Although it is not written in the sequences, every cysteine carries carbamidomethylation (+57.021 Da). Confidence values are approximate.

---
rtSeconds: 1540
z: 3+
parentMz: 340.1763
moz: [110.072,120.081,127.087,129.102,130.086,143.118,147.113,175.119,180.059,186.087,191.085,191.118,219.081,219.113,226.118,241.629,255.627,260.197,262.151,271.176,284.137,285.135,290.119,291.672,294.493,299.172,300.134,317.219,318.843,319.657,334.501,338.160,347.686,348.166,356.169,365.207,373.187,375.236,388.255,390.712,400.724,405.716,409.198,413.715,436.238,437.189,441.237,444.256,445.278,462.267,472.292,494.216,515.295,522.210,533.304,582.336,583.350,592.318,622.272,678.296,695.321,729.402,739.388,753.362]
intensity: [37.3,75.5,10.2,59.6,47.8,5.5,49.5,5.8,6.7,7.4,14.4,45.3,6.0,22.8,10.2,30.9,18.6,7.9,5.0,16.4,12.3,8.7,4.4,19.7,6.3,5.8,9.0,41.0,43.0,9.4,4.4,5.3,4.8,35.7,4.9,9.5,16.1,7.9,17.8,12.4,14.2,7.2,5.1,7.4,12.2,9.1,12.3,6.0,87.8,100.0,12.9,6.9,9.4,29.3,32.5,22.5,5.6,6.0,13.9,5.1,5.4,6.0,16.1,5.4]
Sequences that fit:
#1 M[+15.9949]AAFHGAGLK | 99%
PTMs: oxidation on M1
Molecular formula: C45H71N13O12S
Precursor error: +0.5 ppm
Intensity explained: 58%
Bond coverage: 8 of 9
Protein: A disintegrin and metalloproteinase with thrombospondin motifs 4 (ADAMTS4, O75173)
Protein positions: 230-239
Precursor neutral mass: 1017.507 Da
Fragment annotation: 445.278 is y5 | 120.081 is imm F | 129.102 is y1-H2O | 147.113 is y1 | 130.086 is y1-NH3 | 191.118 is internal AF-CO | 318.843 is prec-CH4SO^3 | 317.219 is y3 | 110.072 is imm H | 219.113 is internal AF | 582.336 is y6 | 291.672 is y6^2 | 388.255 is y4 | 373.187 is b4-CH4SO | 191.085 is a2 | 400.724 is y8^2 | 226.118 is b3-CH4SO | 365.207 is y7^2 | 437.189 is b4 | 285.135 is internal FH | 260.197 is y2 | 186.087 is internal GAG | 729.402 is y7 | 219.081 is b2 | 299.172 is internal GAGL | 356.169 is internal AFH | 290.119 is b3 | 334.501 is prec-NH3^3

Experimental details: The sample was sourced from Homo sapiens. Protease: trypsin. Precursors were fragmented using HCD.